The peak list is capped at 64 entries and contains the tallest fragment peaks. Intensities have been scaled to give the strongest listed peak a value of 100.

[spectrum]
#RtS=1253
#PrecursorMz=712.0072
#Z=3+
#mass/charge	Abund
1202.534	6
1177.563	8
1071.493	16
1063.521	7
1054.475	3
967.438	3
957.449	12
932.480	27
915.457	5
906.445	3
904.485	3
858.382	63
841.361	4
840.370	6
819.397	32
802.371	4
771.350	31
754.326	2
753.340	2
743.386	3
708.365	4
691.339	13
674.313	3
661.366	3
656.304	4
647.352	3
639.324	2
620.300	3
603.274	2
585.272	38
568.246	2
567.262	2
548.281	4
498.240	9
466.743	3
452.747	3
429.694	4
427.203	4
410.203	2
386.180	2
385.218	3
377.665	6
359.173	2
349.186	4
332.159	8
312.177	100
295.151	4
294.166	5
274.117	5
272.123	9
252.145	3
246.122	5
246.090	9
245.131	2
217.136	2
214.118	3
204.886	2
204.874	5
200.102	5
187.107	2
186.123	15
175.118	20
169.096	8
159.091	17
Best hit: GDVYK(+57.02)AQIMNVSWSADHR
Confidence in the match: more likely than not, 70%
Ions assigned: 159.091 -> W immonium, 169.096 -> VS-H2O internal, 175.118 -> y1, 186.123 -> NV-CO internal, 187.107 -> VS internal, 200.102 -> AQ internal, 214.118 -> NV internal, 217.136 -> IM-CO internal, 245.131 -> IM internal, 246.090 -> MN internal, 246.122 -> SW-CO internal, 272.123 -> b3, 274.117 -> SW internal, 294.166 -> y2-H2O, 295.151 -> y2-NH3, 312.177 -> y2, 349.186 -> YK(+57.02) internal, 359.173 -> IMN internal, 377.665 -> y6-NH3++, 385.218 -> K(+57.02)AQ internal, 386.180 -> y6++, 410.203 -> b7++, 427.203 -> y3, 429.694 -> y7++, 466.743 -> b8++, 498.240 -> y4, 548.281 -> YK(+57.02)AQ internal, 567.262 -> y5-H2O, 568.246 -> y5-NH3, 585.272 -> y5, 603.274 -> b5-NH3, 620.300 -> b5, 674.313 -> b6-NH3, 691.339 -> b6, 753.340 -> y6-H2O, 754.326 -> y6-NH3, 771.350 -> y6, 802.371 -> b7-NH3, 819.397 -> b7, 840.370 -> y7-H2O, 841.361 -> y7-NH3, 858.382 -> y7, 904.485 -> a8, 915.457 -> b8-NH3, 932.480 -> b8, 957.449 -> y8, 1054.475 -> y9-NH3, 1063.521 -> b9, 1071.493 -> y9, 1177.563 -> b10, 1202.534 -> y10

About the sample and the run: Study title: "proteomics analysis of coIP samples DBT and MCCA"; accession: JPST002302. The sample material stems from Mus musculus. The sample: genotype: wild type; treatment: anti-DBT antibody pull-down. Proteolysis was carried out with trypsin. Instrument = Q Exactive; fragmentation = HCD.